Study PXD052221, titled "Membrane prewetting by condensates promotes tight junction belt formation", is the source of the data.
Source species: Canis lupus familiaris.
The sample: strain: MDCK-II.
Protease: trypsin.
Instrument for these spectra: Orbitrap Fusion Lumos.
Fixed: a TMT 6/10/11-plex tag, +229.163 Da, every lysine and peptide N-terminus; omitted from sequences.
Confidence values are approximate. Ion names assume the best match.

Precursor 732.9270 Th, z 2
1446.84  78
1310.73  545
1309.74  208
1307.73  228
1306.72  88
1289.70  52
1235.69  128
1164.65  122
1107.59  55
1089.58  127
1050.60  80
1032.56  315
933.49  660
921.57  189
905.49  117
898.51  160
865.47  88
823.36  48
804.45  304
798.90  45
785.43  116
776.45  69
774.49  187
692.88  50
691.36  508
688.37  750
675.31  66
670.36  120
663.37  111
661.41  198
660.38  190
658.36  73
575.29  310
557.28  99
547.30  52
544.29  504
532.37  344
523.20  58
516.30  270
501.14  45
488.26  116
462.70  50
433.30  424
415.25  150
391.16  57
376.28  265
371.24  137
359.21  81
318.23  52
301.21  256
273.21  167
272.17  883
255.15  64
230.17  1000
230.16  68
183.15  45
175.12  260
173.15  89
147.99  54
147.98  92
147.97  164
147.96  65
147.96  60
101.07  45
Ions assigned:
376.28 → y1 +K
433.30 → y2 +G
532.37 → y3 +V
661.41 → y4 +E
774.49 → y5 +L
921.57 → y6 +F
1050.60 → y7 +E
1164.65 → y8 +N
301.21 → b1 +A
415.25 → b2 +N
544.29 → b3 +E
691.36 → b4 +F
804.45 → b5 +L
933.49 → b6 +E
1032.56 → b7 +V
1089.58 → b8 +G
273.21 → a1
516.30 → a3
663.37 → a4
776.45 → a5
905.49 → a6
391.16 → int NEF
230.17 → intact tag
Peptide call: ANEFLEVGK
Conf.: 0.99
PTMs: only the fixed ones
Molecular formula: C61[13C]8H111N13[15N]2O19
Calculated mass: 1463.8390 Da
Explained intensity: 52%
Cleavages seen: 8 of 8
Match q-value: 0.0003
Protein match: Eukaryotic translation initiation factor 3 subunit A (EIF3A, A0A8C0Z702)
Neutral mass: 1463.839 Da